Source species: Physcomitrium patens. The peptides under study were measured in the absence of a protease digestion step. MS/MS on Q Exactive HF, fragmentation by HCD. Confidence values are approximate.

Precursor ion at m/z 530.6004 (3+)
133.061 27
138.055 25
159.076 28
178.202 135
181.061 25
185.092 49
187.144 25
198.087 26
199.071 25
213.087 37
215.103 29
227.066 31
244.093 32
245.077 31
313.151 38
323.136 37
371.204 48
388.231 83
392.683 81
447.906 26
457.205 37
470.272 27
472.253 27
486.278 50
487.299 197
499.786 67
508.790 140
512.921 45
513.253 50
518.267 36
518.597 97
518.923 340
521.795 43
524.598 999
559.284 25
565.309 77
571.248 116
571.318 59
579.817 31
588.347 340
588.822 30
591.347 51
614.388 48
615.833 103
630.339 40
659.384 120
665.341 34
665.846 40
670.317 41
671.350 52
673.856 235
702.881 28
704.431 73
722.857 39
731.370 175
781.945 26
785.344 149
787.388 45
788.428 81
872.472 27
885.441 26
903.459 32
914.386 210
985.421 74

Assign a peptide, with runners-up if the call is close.
QDSTRVDEATVRVN, confident

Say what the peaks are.
y1 +N: 133.06
y3 +RV: 388.23
y4 +V: 487.30
y5 +T: 588.35
y6 +A: 659.38
y7 +E: 788.43
y8 +D: 903.46
y10^2 +RV: 579.82
y11^2 +T: 630.34
y12^2 +S: 673.86
y13^2 +D: 731.37
b2 +QD: 244.09
y2-NH3: 215.10
y3-NH3: 371.20
y4-NH3: 470.27
y5-NH3: 571.32
y8-H2O: 885.44
y12-NH3^2: 665.34
y13-NH3^2: 722.86
b2-NH3: 227.07
b5-NH3: 571.25
b6-NH3: 670.32
b7-NH3: 785.34
b7-H2O^2: 392.68
b8-NH3: 914.39
b8-H2O^2: 457.21
b9-NH3: 985.42
precursor-H2O^3: 524.60
internal-DE: 245.08
internal-TRVD: 472.25
y12-NH3^2 M+1: 665.85